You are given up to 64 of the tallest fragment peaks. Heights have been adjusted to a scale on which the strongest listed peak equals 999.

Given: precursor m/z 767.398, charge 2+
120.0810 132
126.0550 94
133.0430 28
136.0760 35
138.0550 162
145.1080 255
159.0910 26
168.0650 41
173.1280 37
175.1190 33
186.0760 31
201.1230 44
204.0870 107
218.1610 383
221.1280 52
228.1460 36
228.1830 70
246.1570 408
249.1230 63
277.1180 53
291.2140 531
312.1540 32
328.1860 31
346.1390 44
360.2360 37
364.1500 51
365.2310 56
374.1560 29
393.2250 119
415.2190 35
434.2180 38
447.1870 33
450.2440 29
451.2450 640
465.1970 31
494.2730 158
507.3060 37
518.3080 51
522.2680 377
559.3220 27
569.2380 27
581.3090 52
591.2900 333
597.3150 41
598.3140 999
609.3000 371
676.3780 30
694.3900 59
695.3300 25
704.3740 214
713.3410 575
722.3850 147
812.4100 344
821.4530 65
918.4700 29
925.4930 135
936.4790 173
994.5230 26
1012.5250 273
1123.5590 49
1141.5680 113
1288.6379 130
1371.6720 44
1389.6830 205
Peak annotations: y1 +K(itraq4) 291.2140, y2 +C(cam) 451.2450, y3 +F 598.3140, y4 +D 713.3410, y5 +V 812.4100, y6 +L 925.4930, y7 +S 1012.5250, y8 +E 1141.5680, y9 +F 1288.6379, b1 +(itraq4)-T 246.1570, b2 +F 393.2250, b3 +E 522.2680, b4 +S 609.3000, b5 +L 722.3850, b6 +V 821.4530, b7 +D 936.4790, y2-NH3 434.2180, y4-H2O 695.3300, y7-H2O 994.5230, y8-H2O 1123.5590, b4-H2O 591.2900, b5-H2O 704.3740, b7-H2O 918.4700, a1 218.1610, a2 365.2310, a3 494.2730, a4 581.3090, a5 694.3900, internal-SL-CO 173.1280, internal-SL 201.1230, internal-FE-CO 249.1230, internal-FE 277.1180, internal-LVD 328.1860, internal-FES-H2O 346.1390, internal-FES 364.1500, internal-SLVD 415.2190, imm F 120.0810, imm C(cam) 133.0430, intact tag 145.1080
Candidates:
  (itraq4)-TFESLVDFC(cam)K(itraq4), probability 0.99
Chemical formula: C64[13C]6H108N14[15N]2O20S; Calculated monoisotopic mass: 1532.7789 Da; Explained intensity: 85%; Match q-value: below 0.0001; From protein: Hydroxyacyl-coenzyme A dehydrogenase, mitochondrial (Hadh, Q61425); Protein positions: 193-202; Observed mass: 1532.781 Da; Order not shown by the fragments: none

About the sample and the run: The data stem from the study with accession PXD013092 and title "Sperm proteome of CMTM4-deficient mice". The material is from Mus musculus. Sample conditions: material: sperm; itraq mix: Cmtm4 knockout and wild type. Proteins were proteolysed with trypsin. The instrument was Q Exactive.